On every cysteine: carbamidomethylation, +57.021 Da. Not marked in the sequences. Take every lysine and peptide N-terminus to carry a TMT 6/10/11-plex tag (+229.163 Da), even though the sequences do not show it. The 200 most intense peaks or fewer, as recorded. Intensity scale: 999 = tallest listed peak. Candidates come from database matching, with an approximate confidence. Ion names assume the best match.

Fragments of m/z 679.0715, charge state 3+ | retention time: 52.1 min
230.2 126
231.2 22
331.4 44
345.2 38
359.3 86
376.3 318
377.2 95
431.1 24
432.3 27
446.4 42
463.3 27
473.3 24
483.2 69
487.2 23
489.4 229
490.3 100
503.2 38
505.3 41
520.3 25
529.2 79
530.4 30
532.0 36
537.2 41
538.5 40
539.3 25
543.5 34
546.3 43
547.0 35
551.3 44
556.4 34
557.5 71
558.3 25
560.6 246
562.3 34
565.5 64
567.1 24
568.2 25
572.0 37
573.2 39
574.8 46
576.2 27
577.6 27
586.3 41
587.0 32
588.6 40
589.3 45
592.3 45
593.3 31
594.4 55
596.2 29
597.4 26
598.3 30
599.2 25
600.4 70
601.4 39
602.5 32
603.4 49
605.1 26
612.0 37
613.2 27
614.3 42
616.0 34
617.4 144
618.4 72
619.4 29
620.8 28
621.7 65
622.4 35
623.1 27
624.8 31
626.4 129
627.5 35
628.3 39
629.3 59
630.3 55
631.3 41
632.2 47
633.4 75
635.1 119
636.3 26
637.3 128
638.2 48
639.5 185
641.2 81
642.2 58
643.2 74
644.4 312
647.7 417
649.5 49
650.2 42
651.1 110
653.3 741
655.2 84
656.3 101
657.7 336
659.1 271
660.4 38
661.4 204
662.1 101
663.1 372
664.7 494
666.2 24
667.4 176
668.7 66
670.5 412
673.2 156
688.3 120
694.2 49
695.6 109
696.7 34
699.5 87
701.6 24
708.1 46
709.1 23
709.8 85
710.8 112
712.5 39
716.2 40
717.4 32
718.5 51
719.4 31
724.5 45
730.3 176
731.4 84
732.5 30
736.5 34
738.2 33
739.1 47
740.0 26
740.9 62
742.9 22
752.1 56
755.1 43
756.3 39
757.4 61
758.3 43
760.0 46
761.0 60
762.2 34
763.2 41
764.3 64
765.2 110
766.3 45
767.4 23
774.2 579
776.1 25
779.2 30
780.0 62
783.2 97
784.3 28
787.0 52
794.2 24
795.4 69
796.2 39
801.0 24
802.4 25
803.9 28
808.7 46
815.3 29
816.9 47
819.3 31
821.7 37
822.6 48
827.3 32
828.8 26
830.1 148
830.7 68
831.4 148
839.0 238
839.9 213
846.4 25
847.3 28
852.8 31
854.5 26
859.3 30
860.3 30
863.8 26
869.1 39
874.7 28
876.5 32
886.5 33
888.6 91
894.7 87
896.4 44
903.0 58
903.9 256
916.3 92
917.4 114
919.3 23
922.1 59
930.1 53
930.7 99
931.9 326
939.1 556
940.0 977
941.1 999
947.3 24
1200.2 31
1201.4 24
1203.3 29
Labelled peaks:
376.3	y1 +K
489.4	y2 +L
617.4	y3 +Q
730.3	y4 +L
637.3	y7^2 +KGE
688.3	y8^2 +T
839.0	y11^2 +SNT
661.4	b4
560.6	b6^2 +TK
653.3	b8^2 +GE
709.8	b9^2 +L
774.2	b10^2 +Q
359.3	b1 or y1-NH3
644.4	b8-H2O^2 or b4-NH3
673.2	precursor-H2O^3
377.2	y1 iso1
490.3	y2 iso1
618.4	y3 iso1
731.4	y4 iso1
What it could be: {"ESNTTKGELQLK": "99%"}
PTMs: only the fixed ones
Calculated monoisotopic mass: 2034.1930 Da
Error: -0.1 ppm
Matched intensity: 23%
Cleavages seen: 8 of 11
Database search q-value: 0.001
Neutral mass: 2034.193 Da

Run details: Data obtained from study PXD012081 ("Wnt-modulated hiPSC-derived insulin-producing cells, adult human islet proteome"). Species sampled: Homo sapiens. Sample conditions: run type: fraction series; material: hiPSC-derived pancreatic endocrine cells and adult pancreatic islets (mixed in TMT pool); extract: basic pH reversed-phase peptide fraction. The peptides result from digestion with trypsin. Instrument used: Orbitrap Fusion. Fragmentation used: CID. Fragment m/z values are accurate only to about 0.5.